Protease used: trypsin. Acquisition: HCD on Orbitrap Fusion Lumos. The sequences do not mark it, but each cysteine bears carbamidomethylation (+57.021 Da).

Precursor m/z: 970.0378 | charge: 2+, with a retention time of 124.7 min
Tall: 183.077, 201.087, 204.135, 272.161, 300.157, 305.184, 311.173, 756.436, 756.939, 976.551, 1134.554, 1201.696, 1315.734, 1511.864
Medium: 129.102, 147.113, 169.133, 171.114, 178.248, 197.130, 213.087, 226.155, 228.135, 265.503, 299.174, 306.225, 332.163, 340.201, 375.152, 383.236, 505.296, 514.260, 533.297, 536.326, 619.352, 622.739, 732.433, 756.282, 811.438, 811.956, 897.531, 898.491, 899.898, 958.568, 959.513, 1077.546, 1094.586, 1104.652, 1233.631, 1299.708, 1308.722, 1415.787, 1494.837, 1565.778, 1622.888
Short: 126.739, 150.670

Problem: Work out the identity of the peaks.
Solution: 129.10 = y1-H2O, 147.11 = y1, 169.13 = int(PV-CO), 171.11 = int(AV), 183.08 = b2-H2O, 197.13 = int(PV), 201.09 = b2, 204.14 = y2, 226.16 = int(PK), 228.14 = int(VQ), 272.16 = a3, 299.17 = int(AVQ), 300.16 = b3, 305.18 = y3, 311.17 = int(PVN), 340.20 = int(NPK), 505.30 = y5, 619.35 = y6, 732.43 = y7, 756.44 = y14 2+, 756.94 = y14 2+ isotope, 811.96 = y15-NH3 2+, 959.51 = y9-NH3, 976.55 = y9, 1104.65 = y10, 1201.70 = y11, 1315.73 = y12, 1494.84 = y14-NH3, 1511.86 = y14, 1622.89 = y15-NH3

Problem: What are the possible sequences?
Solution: {"[Acetyl]-SAVQPVNPKPFLNSLTGK": "confident"}

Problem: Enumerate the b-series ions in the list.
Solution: b2 and b3.

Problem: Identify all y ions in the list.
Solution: y1, y2, y3, y5, y6, y7, y9, y10, y11, y12 and y14.